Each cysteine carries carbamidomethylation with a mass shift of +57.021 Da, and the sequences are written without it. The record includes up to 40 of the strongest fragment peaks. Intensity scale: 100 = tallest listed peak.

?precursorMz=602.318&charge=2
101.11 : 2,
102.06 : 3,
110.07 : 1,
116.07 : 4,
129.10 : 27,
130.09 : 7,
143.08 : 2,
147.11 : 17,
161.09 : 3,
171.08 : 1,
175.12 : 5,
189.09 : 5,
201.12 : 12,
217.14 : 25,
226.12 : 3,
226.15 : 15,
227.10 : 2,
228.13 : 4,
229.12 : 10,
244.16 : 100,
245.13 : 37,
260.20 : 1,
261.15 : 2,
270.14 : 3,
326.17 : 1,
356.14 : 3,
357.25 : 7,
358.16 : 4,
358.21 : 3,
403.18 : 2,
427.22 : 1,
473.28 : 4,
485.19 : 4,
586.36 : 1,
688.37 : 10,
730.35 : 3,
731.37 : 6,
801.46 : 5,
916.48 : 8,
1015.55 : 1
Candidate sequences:
1. STVDISQGIQR (confidence 99%)
Molecular formula: C49H86N16O19
Explained intensity: 15%
Bond coverage: 6 of 10
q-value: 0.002
Protein match: 60S ribosomal export protein NMD3 (NCU08663, Q7S8P0)
Measured neutral mass: 1202.621 Da
Order taken from the database: S1-T2, S6-Q7, G8-Q10
Ions assigned:
a2 161.09
b2-H2O 171.08
y1 175.12
b2 189.09
b3-H2O 270.14
b4 403.18
y4 473.28
y6 688.37
b7 731.37
y7 801.46
y8 916.48
y9 1015.55

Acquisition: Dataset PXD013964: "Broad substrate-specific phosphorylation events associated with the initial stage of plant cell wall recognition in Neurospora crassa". The sample was taken from Neurospora crassa. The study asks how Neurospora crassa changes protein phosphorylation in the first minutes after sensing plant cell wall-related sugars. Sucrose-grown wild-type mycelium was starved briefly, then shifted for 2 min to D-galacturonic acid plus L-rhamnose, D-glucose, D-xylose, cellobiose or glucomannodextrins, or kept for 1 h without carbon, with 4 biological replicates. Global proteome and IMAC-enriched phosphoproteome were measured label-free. Sample conditions: strain: FGSC 2489; genotype: wild type; medium: Vogel's salts, pre-grown on 2% sucrose; treatment: glucomannodextrins; dose: 2 mM; time: 2 minute. Digestion: trypsin. What were the spectra measured on? Q Exactive.